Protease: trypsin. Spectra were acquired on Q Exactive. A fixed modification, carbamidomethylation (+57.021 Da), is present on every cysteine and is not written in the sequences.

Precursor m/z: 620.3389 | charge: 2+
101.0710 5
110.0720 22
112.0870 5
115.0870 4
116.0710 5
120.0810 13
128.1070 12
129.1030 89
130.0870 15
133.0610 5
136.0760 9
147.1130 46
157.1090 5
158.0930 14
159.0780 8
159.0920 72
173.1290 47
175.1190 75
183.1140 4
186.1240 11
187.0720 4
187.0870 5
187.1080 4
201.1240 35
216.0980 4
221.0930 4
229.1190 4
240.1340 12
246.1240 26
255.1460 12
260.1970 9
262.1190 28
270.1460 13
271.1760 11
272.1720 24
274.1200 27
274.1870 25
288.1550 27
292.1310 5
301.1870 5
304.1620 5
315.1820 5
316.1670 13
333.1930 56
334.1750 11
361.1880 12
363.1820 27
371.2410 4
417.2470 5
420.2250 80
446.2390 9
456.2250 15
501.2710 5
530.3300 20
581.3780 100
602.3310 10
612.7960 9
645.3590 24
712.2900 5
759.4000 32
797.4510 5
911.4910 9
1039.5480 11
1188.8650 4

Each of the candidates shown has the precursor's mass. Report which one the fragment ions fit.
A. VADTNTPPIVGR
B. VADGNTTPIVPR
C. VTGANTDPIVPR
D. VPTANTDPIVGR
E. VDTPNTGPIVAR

Answer: C

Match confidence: almost certain
Ion assignments: 581.3780 (y5), 175.1190 (y1), 173.1290 (a2), 201.1240 (b2), 272.1720 (y2), 158.0930 (y1-NH3), 240.1340 (b3-H2O), 255.1460 (y2-NH3), 1039.5480 (y10), 911.4910 (y8), 112.0870 (Imm-R-NH3), 157.1090 (y1-H2O), 797.4510 (y7), 183.1140 (b2-H2O), 371.2410 (y3)